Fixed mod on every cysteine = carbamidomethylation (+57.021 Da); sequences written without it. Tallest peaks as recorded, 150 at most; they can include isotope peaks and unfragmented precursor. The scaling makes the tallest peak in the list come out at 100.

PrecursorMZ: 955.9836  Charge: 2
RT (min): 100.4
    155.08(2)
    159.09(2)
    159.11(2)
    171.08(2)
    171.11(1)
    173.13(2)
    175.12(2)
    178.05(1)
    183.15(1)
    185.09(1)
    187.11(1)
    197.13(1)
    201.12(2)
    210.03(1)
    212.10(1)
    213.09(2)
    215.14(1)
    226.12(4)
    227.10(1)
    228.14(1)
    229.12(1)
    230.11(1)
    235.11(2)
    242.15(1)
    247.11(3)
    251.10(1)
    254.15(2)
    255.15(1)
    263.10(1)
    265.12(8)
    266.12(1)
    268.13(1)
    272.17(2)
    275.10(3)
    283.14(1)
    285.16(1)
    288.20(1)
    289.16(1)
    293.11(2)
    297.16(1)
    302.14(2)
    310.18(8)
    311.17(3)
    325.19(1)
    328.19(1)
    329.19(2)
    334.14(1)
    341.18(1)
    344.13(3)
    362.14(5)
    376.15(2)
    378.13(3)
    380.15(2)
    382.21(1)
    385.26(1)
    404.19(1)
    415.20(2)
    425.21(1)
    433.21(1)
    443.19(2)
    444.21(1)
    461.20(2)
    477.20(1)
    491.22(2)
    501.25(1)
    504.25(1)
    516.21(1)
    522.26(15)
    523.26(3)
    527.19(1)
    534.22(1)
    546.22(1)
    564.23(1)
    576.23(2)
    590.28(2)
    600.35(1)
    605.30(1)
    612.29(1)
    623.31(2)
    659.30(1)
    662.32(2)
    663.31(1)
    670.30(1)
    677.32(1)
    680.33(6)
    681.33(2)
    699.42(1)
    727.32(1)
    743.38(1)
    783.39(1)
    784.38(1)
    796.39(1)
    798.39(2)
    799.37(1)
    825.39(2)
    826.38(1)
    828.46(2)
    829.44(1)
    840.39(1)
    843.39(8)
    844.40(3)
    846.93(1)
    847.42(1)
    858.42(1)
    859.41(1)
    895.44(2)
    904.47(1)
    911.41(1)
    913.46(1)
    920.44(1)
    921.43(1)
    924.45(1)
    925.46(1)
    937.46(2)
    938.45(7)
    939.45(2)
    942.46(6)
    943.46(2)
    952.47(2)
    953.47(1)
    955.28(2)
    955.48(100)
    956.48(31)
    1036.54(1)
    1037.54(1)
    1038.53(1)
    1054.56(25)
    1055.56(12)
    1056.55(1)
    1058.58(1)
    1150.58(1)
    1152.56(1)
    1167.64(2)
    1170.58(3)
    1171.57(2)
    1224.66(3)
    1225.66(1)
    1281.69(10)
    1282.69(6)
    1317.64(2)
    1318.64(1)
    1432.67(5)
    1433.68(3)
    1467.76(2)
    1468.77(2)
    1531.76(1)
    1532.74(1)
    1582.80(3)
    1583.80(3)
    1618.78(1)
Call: SLQDWGGIPEEVSGALPR
How sure: 99%
Formula: C84H131N23O28
Calculated monoisotopic mass: 1909.9534 Da
Intensity explained: 23%
Bonds covered: 13 of 17
Protein match: Matrix metalloproteinase-28 (MMP28, Q9H239)
Taxon: Homo sapiens
Residues whose order the peaks leave open: S1-L2, P9-E10, S13-A15
Fragment ions: W immonium = 159.09; a2 = 173.13; y1 = 175.12; b2 = 201.12; internal-GGI = 228.14; internal-GAL = 242.15; y2-NH3 = 255.15; y2 = 272.17; b3-H2O = 311.17; internal-GGIP = 325.19; b3 = 329.19; y3 = 385.26; b4 = 444.21; y6 = 600.35; b5-H2O = 612.29; y7 = 699.42; b7-NH3 = 727.32; y15-NH3++ = 783.39; y8 = 828.46; b8-NH3 = 840.39; y16-H2O++ = 846.93; b9-NH3 = 937.46; y10-H2O = 1036.54; y10-NH3 = 1037.54; y10-NH3 M+1 = 1038.53; y10 = 1054.56; y10 M+1 = 1055.56; y11 = 1167.64; y12 = 1224.66; y12 M+1 = 1225.66; y13 = 1281.69; y13 M+1 = 1282.69; y14 = 1467.76; y14 M+1 = 1468.77; y15 = 1582.80; y15 M+1 = 1583.80

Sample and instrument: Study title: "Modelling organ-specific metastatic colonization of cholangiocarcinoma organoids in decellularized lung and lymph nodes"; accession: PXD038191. The sample was obtained from Homo sapiens. Recorded for this sample: material: decellularized lung tissue. Cleavage enzyme: trypsin. Which instrument and fragmentation? Orbitrap Fusion Lumos and HCD.